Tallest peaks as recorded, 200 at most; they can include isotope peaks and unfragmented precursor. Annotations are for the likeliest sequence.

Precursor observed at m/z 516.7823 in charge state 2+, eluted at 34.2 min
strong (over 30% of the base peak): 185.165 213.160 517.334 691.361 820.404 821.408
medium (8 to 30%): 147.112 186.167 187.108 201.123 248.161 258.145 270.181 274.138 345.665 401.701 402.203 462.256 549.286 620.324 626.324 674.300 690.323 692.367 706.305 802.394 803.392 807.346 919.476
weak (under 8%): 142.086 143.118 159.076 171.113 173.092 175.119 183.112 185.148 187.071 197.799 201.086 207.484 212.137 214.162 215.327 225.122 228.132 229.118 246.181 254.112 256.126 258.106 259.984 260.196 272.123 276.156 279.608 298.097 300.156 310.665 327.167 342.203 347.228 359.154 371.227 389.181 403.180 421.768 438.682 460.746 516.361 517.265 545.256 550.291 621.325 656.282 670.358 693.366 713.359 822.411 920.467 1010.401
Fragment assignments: 185.17 a2, 820.40 y7, 821.41 y7 M+1, 691.36 y6, 213.16 b2, 620.32 y5, 549.29 y4, 692.37 y6 M+1, 258.15 y2-H2O, 274.14 internal SK(+58.01), 802.39 y7-H2O, 147.11 y1, 919.48 y8, 402.20 y7-H2O++ M+1, 462.26 y3, 401.70 y7-H2O++, 201.12 internal VE-CO, 186.17 a2 M+1, 621.33 y5 M+1, 822.41 y7 M+2, 403.18 internal SK(+58.01)E, 276.16 y2, 229.12 internal VE, 342.20 b3, 214.16 b2 M+1, 272.12 internal EAA, 693.37 y6 M+2, 359.15 internal EAAS, 159.08 internal AS, 173.09 internal EA-CO, 550.29 y4 M+1, 300.16 internal VEA, 310.67 y5++, 254.11 internal EAA-H2O, 201.09 internal EA
Proposed peptide: LVEAASK(+58.01)EK
Conf.: moderate, 75%
Also possible: anything else, very low, 25%
Neutral mass: 1031.550 Da

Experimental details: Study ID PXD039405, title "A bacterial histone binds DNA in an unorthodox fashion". Experimental condition: organism: Bdellovibrio bacteriovorus; material: cells; extract: whole cell extract; method: Q Exactive, HCD, 120 min gradient. Proteins were subjected to digestion with trypsin. The experiment used HCD for fragmentation.